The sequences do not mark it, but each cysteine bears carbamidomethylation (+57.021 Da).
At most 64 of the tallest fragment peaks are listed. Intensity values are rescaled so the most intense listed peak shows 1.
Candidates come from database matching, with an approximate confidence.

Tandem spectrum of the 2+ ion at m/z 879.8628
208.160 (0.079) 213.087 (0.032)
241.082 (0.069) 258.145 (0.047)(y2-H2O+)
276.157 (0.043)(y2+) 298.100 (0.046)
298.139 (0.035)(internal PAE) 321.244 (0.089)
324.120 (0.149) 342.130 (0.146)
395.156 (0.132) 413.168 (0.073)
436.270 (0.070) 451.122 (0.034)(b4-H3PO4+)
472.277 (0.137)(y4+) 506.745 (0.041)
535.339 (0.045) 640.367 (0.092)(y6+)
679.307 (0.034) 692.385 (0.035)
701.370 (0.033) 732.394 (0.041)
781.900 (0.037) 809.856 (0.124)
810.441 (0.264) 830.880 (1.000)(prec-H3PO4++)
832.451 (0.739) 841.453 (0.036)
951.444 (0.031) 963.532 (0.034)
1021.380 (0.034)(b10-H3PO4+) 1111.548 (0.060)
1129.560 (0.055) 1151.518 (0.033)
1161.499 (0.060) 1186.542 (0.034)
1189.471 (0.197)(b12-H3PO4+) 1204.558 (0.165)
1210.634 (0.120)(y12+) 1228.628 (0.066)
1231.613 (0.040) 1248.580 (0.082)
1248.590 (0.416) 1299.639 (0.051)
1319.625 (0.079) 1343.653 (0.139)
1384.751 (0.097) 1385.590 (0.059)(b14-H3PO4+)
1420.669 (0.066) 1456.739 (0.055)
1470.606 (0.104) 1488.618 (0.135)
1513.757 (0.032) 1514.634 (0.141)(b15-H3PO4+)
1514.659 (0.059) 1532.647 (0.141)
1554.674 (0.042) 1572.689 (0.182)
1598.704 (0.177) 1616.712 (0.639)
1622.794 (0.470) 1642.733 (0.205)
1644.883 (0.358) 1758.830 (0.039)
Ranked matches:
1) S[+79.9663]ET[+79.9663]APAETATPAPVEK (likely)
2) S[+79.9663]ETAPAETAT[+79.9663]PAPVEK (unlikely)
Positional isomers that this scan does not fully resolve.
From protein: Histone H1.5 (H1-5, P16401)
Taxon: Homo sapiens

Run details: Sample species: Homo sapiens. The proteins underwent trypsin digestion. Recorded on Q Exactive HF-X. Fragment peaks have been charge-reduced to 1+ wherever their charge could be determined.